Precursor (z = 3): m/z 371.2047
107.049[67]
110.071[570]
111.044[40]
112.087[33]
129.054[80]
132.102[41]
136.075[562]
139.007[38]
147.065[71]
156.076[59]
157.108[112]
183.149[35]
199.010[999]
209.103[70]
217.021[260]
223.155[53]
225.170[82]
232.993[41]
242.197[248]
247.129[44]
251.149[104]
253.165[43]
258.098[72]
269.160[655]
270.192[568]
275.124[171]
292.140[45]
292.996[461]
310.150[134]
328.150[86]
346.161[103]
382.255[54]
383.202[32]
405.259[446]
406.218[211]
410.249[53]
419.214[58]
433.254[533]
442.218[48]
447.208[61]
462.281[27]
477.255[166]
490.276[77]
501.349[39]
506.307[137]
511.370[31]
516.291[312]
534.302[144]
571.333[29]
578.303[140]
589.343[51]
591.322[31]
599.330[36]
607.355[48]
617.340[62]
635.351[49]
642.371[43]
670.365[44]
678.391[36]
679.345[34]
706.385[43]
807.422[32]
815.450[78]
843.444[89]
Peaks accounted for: 132.102 [y1]; 269.160 [y2]; 406.218 [y3]; 477.255 [y4]; 578.303 [y5]; 679.345 [y6]; 270.192 [b2]; 433.254 [b3]; 534.302 [b4]; 635.351 [b5]; 706.385 [b6]; 843.444 [b7]; 251.149 [y2-H2O]; 253.165 [b2-NH3]; 516.291 [b4-H2O]; 617.340 [b5-H2O]; 242.197 [a2]; 405.259 [a3]; 506.307 [a4]; 607.355 [a5]; 678.391 [a6]; 815.450 [a7]; 209.103 [int AH]; 247.129 [int HH-CO]; 275.124 [int HH]; 292.140 [int TAH-H2O]; 310.150 [int TAH]; 346.161 [int AHH]; 447.208 [int TAHH]; 110.071 [imm H]; 112.087 [imm R-NH3]; 136.075 [imm Y]
Candidate peptides:
  RLYTTAHHL	confident, 99%
Molecular formula: C50H78N16O13 | Monoisotopic mass: 1110.5934 Da | Precursor mass error: -1.0 ppm | Matched intensity: 65% | Bonds covered: 7 of 8 | From protein: Zinc finger protein 76 (ZNF76, P36508) | Protein positions: 174-182 | Measured neutral mass: 1110.592 Da | Residues the ladder does not order: R1-L2

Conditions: The study looks for mycobacterial peptides presented by HLA molecules on THP-1 macrophages infected with BCG, to find new tuberculosis vaccine antigens. HLA class I (W6/32) peptides were eluted from infected cells under several conditions (live or heat-killed BCG, with or without IFN-gamma plus anti-IL10, harvested at 1 or 7 days). Each sample was split into two HPLC fraction pools. Conditions of this sample: organism: Homo sapiens infected with Mycobacterium bovis BCG; strain: THP-1; material: macrophage-like cells (PMA-differentiated); treatment: infection with BCG-GFP; extract: HLA class I-bound peptides (W6/32 immunoprecipitation); fraction: pooled even HPLC fractions. The peptides under study were measured in the absence of a protease digestion step. For these measurements the instrument was Orbitrap Fusion Lumos.